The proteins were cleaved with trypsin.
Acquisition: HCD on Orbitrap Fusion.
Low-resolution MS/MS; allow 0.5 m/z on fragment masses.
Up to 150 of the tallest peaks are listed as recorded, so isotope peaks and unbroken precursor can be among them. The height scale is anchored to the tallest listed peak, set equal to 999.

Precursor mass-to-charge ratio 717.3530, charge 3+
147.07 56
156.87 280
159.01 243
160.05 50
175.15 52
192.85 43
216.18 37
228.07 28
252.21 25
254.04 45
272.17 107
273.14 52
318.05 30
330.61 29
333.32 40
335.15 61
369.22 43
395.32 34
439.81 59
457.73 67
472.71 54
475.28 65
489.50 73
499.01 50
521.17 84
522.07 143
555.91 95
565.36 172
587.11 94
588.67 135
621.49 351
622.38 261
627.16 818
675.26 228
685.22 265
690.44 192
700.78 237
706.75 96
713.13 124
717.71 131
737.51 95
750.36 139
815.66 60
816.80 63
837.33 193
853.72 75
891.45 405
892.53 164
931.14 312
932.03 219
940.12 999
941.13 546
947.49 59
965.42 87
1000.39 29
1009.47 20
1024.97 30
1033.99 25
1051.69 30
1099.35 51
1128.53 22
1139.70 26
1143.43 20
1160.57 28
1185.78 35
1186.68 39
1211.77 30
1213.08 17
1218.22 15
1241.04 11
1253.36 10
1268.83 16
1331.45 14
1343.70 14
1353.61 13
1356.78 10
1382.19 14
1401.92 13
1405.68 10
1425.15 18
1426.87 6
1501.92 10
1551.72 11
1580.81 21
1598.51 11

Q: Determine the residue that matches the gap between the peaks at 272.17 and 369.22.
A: It works out to 97.05, which fits proline (P) (residue mass 97.05).

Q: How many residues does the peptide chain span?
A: 21 residues in total.

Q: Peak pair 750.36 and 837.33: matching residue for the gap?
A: Between the peaks lies a gap of 86.97, matching serine (S), for which the residue mass is 87.03.

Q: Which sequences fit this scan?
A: TGLPPSRNSTSSQSQTSTASR
Confidence in the match: 99%

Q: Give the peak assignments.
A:
b2+	159.01
y1+	175.15
b3-H2O+	254.04
b3+	272.17
y3+	333.32
b4+	369.22
y5+	521.17
y18+++	627.16
b14++	700.78
y7+	750.36
b16++	815.66
y8+	837.33
y17++	891.45
y18-H2O++	931.14
y18++	940.12
y9-H2O+	947.49
y9+	965.42
y20++	1024.97
y11+	1139.70
y15-NH3+	1580.81

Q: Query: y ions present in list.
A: y1, y3, y5, y7, y8, y9, y11, y17, y18 and y20.